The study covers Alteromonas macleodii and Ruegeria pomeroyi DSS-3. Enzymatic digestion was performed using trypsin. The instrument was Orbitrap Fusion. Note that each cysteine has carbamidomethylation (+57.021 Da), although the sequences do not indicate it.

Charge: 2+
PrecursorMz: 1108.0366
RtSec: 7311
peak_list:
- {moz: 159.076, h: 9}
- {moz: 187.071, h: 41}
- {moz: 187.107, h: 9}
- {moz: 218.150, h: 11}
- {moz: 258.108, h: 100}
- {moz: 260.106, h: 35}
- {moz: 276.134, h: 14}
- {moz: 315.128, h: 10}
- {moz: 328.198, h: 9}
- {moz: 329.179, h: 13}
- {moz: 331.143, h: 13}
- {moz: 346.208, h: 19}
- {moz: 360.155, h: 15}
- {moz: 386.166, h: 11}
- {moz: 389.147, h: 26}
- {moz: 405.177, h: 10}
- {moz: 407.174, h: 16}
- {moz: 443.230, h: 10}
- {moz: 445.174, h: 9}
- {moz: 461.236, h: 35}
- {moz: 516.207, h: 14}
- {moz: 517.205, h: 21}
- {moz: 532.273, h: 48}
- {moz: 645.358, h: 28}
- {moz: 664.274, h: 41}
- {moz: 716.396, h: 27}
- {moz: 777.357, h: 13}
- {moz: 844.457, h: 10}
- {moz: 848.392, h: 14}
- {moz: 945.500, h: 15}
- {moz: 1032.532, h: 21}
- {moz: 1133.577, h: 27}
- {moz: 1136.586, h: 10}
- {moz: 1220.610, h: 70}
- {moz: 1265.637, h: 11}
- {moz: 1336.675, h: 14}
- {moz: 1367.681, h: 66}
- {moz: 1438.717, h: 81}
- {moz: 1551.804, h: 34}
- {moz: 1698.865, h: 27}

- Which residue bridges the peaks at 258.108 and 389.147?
  The gap comes to 131.039. The residue that fits is methionine (M), residue mass 131.040.

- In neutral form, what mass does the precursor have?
  Subtract 1.00728 from the m/z and multiply the result by 2: 2214.059 Da.

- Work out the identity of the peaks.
  159.076 = a2 | 187.071 = b2 | 218.150 = y2 | 258.108 = b3 | 260.106 = internal-MQ | 276.134 = internal-QF | 315.128 = internal-ADQ | 328.198 = y3-H2O | 329.179 = y3-NH3 | 331.143 = internal-AMQ | 346.208 = y3 | 386.166 = internal-ADQA | 389.147 = b4 | 407.174 = internal-MQF | 461.236 = y4 | 517.205 = b5 | 532.273 = y5 | 645.358 = y6 | 664.274 = b6 | 716.396 = y7 | 777.357 = b7 | 844.457 = y8 | 848.392 = b8 | 945.500 = y9 | 1032.532 = y10 | 1133.577 = y11 | 1220.610 = y12 | 1367.681 = y13 | 1438.717 = y14 | 1551.804 = y15 | 1698.865 = y16

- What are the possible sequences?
  DAAMQFIAFSTSTQALADQAK
Confidence: 0.99

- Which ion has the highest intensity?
  mz=258.108; ion=b3; description=the first 3 residues (DAA), charge 1+